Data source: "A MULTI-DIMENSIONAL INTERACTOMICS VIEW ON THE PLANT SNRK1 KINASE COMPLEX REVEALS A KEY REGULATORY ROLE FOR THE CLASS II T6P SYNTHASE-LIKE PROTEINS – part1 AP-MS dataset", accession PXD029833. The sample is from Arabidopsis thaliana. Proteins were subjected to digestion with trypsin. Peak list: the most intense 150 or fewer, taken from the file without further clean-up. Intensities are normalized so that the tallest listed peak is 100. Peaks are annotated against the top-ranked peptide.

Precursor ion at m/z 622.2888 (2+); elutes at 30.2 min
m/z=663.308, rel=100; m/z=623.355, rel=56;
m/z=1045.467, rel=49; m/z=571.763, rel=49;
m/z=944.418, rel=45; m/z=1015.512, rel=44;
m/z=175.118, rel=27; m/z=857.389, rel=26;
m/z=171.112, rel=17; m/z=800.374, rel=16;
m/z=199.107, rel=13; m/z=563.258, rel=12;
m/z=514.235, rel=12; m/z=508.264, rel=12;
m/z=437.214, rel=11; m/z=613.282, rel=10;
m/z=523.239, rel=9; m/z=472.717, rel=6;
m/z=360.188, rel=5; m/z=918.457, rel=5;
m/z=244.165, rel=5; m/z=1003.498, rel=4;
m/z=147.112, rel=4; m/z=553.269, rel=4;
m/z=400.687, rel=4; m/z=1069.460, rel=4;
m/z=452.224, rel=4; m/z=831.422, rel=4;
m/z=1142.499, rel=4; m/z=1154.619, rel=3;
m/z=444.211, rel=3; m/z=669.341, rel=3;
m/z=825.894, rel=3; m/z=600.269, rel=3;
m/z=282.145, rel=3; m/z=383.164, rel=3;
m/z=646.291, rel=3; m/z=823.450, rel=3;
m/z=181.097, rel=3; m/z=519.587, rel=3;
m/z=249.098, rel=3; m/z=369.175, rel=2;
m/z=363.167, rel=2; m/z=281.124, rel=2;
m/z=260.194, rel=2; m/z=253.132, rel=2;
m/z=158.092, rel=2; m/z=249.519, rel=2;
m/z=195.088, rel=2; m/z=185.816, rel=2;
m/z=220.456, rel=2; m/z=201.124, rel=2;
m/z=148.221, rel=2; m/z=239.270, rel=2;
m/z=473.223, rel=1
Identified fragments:
158.092: y1-NH3
171.112: a2
175.118: y1
181.097: b2-H2O
195.088: int. GH
199.107: b2
282.145: b3-H2O
369.175: b4-H2O
383.164: int. TSGH
400.687: y6++
437.214: y3
444.211: b5
472.717: y8++
473.223: y8++ 13C
514.235: y9-H2O++
523.239: y9++
563.258: b6-H2O
571.763: y10++
613.282: parent-H2O++
663.308: y5
800.374: y6
857.389: y7
944.418: y8
1045.467: y9
1069.460: b10
Top hit: TPTSGHPEFDR - 99%
Chemical formula: C53H78N16O19; Calculated monoisotopic mass: 1242.5629 Da; Mass error: +0.1 ppm; Explained intensity: 69%; Backbone bonds with an ion: 8 of 10; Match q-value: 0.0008; Neutral mass: 1242.563 Da; Residues the ladder does not order: P7-E8, F9-D10